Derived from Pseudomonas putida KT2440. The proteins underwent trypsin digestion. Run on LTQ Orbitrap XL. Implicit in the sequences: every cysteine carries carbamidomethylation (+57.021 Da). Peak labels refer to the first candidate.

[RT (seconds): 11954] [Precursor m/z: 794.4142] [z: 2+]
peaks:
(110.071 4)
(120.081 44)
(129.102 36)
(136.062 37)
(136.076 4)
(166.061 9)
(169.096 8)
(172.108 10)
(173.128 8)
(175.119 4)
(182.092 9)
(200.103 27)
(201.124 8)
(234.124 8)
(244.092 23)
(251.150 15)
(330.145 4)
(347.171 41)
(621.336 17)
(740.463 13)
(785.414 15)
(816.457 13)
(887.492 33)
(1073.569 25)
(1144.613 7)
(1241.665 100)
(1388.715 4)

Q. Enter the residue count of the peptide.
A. Its length is 14 residues.

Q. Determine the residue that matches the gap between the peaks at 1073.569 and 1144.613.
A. The gap is 71.044, which matches alanine (A), residue mass 71.037.

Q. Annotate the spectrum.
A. 175.119 (y1) | 816.457 (y7) | 887.492 (y8) | 1073.569 (y9) | 1144.613 (y10) | 1241.665 (y11) | 621.336 (y11^2) | 1388.715 (y12) | 200.103 (b2) | 347.171 (b3) | 182.092 (b2-H2O) | 330.145 (b3-NH3) | 172.108 (a2) | 785.414 (parent-H2O^2) | 169.096 (internal-PA) | 173.128 (internal-LS-CO) | 201.124 (internal-LS) | 120.081 (F immonium)

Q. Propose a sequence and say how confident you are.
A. QAFPAWAQLSLEAR, probability 0.99

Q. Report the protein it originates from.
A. N-succinylglutamate 5-semialdehyde dehydrogenase (astD, Q88EI4), residues 49 to 62.

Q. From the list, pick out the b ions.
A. b2 and b3.

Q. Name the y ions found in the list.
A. y1, y7, y8, y9, y10, y11 and y12.